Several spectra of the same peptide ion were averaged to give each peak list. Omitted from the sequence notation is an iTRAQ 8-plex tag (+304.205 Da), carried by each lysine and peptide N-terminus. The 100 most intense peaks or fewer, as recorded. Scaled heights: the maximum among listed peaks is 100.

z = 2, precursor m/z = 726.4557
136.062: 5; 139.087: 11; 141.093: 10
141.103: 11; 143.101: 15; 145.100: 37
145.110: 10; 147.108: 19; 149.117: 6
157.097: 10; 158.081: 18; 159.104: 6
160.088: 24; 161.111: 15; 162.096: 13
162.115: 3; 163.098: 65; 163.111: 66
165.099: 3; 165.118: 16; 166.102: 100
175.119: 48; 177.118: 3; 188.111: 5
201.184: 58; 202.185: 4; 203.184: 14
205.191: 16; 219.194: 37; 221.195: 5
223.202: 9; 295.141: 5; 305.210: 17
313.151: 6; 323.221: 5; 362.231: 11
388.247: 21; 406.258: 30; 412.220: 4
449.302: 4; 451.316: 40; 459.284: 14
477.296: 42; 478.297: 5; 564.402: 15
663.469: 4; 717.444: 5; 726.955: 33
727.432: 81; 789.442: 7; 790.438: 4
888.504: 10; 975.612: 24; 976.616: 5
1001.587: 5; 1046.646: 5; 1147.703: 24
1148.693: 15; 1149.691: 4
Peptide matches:
1. TAPSQVLK [0.99]
Modified residues: only the fixed ones
Formula: C51[13C]14H114N16[15N]2O18
Monoisotopic mass: 1450.8969 Da
Share of listed intensity explained: 23%
Protein match: Dihydroorotase (pyrC, P05020)
Position in protein: 2-9
Peak assignments: 295.141 = int PSQ-H2O | 305.210 = intact tag | 313.151 = int PSQ | 406.258 = b1 | 412.220 = int PSQV | 449.302 = a2 | 451.316 = y1 | 459.284 = b2-H2O | 477.296 = b2 | 478.297 = b2 M+1 | 564.402 = y2 | 663.469 = y3 | 717.444 = prec-H2O^2 | 789.442 = b5 | 790.438 = b5 M+1 | 888.504 = b6 | 975.612 = y6 | 976.616 = y6 M+1 | 1001.587 = b7 | 1046.646 = y7

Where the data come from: Sample from Escherichia coli. Which fragmentation method? HCD.